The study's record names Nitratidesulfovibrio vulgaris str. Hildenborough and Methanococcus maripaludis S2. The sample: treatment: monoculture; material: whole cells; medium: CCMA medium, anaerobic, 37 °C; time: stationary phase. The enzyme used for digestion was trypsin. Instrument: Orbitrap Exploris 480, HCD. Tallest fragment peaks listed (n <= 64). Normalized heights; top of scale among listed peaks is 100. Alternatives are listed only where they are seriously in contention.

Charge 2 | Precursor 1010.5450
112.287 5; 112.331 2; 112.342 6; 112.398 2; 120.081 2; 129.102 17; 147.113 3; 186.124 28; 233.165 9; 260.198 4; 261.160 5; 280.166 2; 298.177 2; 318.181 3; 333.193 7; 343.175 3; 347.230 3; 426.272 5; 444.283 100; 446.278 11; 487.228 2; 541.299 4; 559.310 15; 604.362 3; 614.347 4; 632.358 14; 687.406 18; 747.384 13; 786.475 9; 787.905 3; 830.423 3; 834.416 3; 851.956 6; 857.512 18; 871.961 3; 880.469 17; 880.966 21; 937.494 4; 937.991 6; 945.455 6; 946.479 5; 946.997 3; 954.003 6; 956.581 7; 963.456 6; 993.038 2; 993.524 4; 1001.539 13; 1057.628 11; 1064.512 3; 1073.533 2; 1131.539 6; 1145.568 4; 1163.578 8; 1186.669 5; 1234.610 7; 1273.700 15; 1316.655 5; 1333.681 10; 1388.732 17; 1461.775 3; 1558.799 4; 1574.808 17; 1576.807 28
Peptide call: LFGKWDSETVAVKDPSLK
Reliability: very high
Alternatives: none in contention
Modified residues: none
Precursor mass error: +3.8 ppm
Intensity explained: 93%
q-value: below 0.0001
From protein: Small ribosomal subunit protein uS7 (rps7, Q6LXI3)
Residues: 5-22
Protein's organism: Methanococcus maripaludis
Fragment assignments:
147.113	y1
260.198	y2
347.230	y3
444.283	y4
559.310	y5
687.406	y6
786.475	y7
857.512	y8
956.581	y9
1057.628	y10
1186.669	y11
1273.700	y12
1388.732	y13
1574.808	y14
787.905	y14(2+)
851.956	y15(2+)
880.469	y16(2+)
954.003	y17(2+)
261.160	b2
318.181	b3
446.278	b4
632.358	b5
747.384	b6
834.416	b7
963.456	b8
1064.512	b9
1163.578	b10
1234.610	b11
1333.681	b12
1461.775	b13
1576.807	b14
937.494	b17(2+)
129.102	y1-18
426.272	y4-18
541.299	y5-18
871.961	y16-17(2+)
614.347	b5-18
945.455	b8-18
1145.568	b10-18
1316.655	b12-17
1558.799	b14-18
233.165	a2
604.362	a5
1001.539	precursor-18(2+)
186.124	int(GK)
280.166	int(PSL-18)
298.177	int(PSL)
333.193	int(FGK)
487.228	int(GKWD)
120.081	imm. F
880.966	y16(2+) iso1
937.991	b17(2+) iso1